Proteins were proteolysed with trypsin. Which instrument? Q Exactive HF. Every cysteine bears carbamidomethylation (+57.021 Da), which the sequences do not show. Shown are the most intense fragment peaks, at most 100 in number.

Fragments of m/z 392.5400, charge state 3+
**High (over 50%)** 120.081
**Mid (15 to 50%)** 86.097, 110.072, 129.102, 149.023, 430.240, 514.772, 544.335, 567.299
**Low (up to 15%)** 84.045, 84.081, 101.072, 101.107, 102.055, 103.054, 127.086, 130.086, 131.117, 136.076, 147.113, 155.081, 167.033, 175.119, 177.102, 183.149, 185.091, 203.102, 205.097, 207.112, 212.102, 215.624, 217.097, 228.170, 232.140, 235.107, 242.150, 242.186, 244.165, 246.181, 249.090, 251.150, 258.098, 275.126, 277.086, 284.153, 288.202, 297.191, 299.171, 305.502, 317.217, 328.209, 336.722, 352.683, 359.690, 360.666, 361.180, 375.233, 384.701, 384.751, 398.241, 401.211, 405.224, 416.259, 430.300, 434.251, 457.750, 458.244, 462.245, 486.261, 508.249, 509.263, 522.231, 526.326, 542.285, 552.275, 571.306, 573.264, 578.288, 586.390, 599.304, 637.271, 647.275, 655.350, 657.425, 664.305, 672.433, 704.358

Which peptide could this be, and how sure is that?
{"FGGPIHHPTGR": "99%"}

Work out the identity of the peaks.
y1 +R	175.119
y2 +G	232.140
y4 +PT	430.240
y4 2+	215.624
y5 +H	567.299
y5 2+	284.153
y6 +H	704.358
y6 2+	352.683
y8 2+ +PI	457.750
y8 3+	305.502
y9 2+ +G	486.261
y10 2+ +G	514.772
b2 +FG	205.097
y4-NH3 2+	207.112
a2	177.102
internal GP-CO	127.086
internal GP	155.081
internal GGP	212.102
internal IH	251.150
internal HH	275.126
internal GPIH	405.224
imm L/I	86.097
imm H	110.072
imm F	120.081